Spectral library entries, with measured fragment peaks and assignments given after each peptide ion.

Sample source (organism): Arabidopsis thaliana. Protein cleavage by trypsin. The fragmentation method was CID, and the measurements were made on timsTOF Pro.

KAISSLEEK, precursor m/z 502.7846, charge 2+
    200.144,4 "b2+"
    240.217,3
    243.151,3
    258.151,6 "y2-H2O+"
    270.149,8
    276.161,3 "y2+"
    276.173,5
    288.106,2
    295.213,2 "b3-H2O+"
    296.204,4 "b3-NH3+"
    312.157,3
    313.220,4 "b3+"
    316.147,5
    316.156,3
    359.199,4 "int. AISS"
    369.183,3
    387.182,3
    394.222,2 "y7-H2O++"
    400.268,2 "b4+"
    401.263,2
    403.213,5
    405.205,8 "y3+"
    417.202,7 "int. SSLE"
    417.235,3
    419.200,3
    436.716,2
    444.286,3
    454.262,3
    455.278,2
    458.232,3
    459.207,3
    472.287,2
    480.743,3
    487.295,6 "b5+"
    487.321,3
    511.304,2
    512.293,3
    518.288,15 "y4+"
    528.229,3
    528.245,3
    530.284,3
    548.299,3
    554.372,6
    565.344,3
    572.385,3 "a6+"
    600.380,10 "b6+"
    601.327,6
    605.327,16 "y5+"
    606.302,3
    674.332,3 "y6-H2O+"
    692.357,49 "y6+"
    729.424,6 "b7+"
    730.364,5
    791.473,2
    805.443,69 "y7+"
    830.481,4
    858.460,11 "b8+"
    876.473,62 "y8+"
    878.521,3
    886.465,9
    887.494,2
    985.574,3
    987.551,46
    1004.574,100 "p+"
Certainty: near certain

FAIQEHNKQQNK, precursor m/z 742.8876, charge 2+
    242.159,2
    244.141,2
    378.142,2
    389.222,1 "y3+"
    396.158,2
    440.239,2 "y7-NH3++"
    448.748,2 "y7++"
    460.255,2 "b4+"
    477.224,1
    482.232,2
    496.725,2
    509.265,1
    517.271,2 "y4+"
    552.780,2
    560.269,1
    568.779,2 "y9-NH3++"
    569.788,2
    574.245,1
    574.767,1
    577.298,2 "y9++"
    581.786,3
    589.298,2 "b5+"
    590.306,2
    598.285,2
    598.817,1
    599.245,2
    603.250,2
    608.311,2
    609.840,2
    612.830,2 "b10++"
    613.326,2
    620.302,2
    625.334,1 "y10-NH3++"
    626.340,3
    628.282,2
    637.335,1
    640.858,2
    645.380,3 "y5+"
    648.337,2
    653.323,1
    661.846,3
    669.362,6 "y11++"
    670.340,2
    678.853,2
    695.845,2
    710.364,2
    725.871,3
    730.317,2
    733.895,5 "p-H2O++"
    734.373,6 "p-NH3++"
    750.384,3
    759.422,3 "y6+"
    765.370,2
    823.387,1 "b7-NH3+"
    862.442,2
    887.101,1
    896.494,5 "y7+"
    1025.520,2 "y8+"
    1026.523,2 "y8+ isotope"
    1026.640,2
    1096.569,2 "b9+"
    1224.620,3 "b10+"
    1266.682,5 "y10+"
    1484.784,100 "p+"
Certainty: near certain